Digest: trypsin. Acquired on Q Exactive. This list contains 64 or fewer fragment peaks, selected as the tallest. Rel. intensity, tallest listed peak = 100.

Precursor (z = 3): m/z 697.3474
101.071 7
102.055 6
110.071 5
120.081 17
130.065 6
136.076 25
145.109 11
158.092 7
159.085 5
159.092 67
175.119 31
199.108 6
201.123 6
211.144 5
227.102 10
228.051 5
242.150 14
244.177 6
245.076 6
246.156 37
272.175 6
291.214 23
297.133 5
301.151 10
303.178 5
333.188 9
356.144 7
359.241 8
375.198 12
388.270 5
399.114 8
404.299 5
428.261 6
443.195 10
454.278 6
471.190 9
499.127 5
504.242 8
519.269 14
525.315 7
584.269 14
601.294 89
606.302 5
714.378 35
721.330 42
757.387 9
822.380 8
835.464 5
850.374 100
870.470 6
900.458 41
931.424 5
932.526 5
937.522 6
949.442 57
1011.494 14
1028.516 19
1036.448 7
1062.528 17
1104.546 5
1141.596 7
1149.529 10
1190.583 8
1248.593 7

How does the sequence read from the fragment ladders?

The neutral mass calculated from the precursor m/z 697.3474 and charge 3+ is 2089.020 Da.

For the y series, read from the C-terminus and start from water plus a proton (19.018):
y1 175.119: +156.101 = R
y3 375.198: +200.079 = a gap consistent with A + E
y4 504.242: +129.044 = E
y5 601.294: +97.052 = P
y6 714.378: +113.084 = L/I
y7 900.458: +186.080 = W
y8 1028.516: +128.058 = Q
y9 1141.596: +113.080 = L/I
Between the last y ion and the whole peptide (MH+): 948.43 = residues left unassigned

b series, reading in from the N-terminus, initial value a proton (1.007):
b1 246.156: +245.149 = T with the terminal +144.10
b2 359.241: +113.085 = L/I
b3 519.269: +160.028 = C(+57.02)
b4 606.302: +87.033 = S
b5 721.330: +115.028 = D
b6 850.374: +129.044 = E
b7 949.442: +99.068 = V
b8 1062.528: +113.086 = L/I
b9 1190.583: +128.055 = Q

The steps fix [iTRAQ4plex]-TLC[Carbamidomethyl]SDEVLQWLPE[200.079]R, where a mass stands for residues that they leave open. L stands for leucine or isoleucine, which have the same mass.

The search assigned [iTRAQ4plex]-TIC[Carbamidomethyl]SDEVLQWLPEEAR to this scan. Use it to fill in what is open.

The gap of 200.079 is EA, calculated 200.080.
The peptide's calculated mass is 2089.027 Da.

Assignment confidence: 99%
Assigned peaks:
- 175.119: y1
- 375.198: y3
- 504.242: y4
- 601.294: y5
- 301.151: y5++
- 714.378: y6
- 900.458: y7
- 1028.516: y8
- 1141.596: y9
- 246.156: b1
- 359.241: b2
- 519.269: b3
- 606.302: b4
- 721.330: b5
- 850.374: b6
- 949.442: b7
- 1062.528: b8
- 1190.583: b9
- 158.092: y1-NH3
- 584.269: y5-NH3
- 1011.494: y8-NH3
- 931.424: b7-H2O
- 822.380: a6
- 199.108: int(PE-CO)
- 211.144: int(LP)
- 227.102: int(PE)
- 242.150: int(LQ)
- 245.076: int(DE)
- 356.144: int(PEE)
- 101.071: imm(Q)
- 102.055: imm(E)
- 159.092: imm(W)
- 145.109: cleaved tag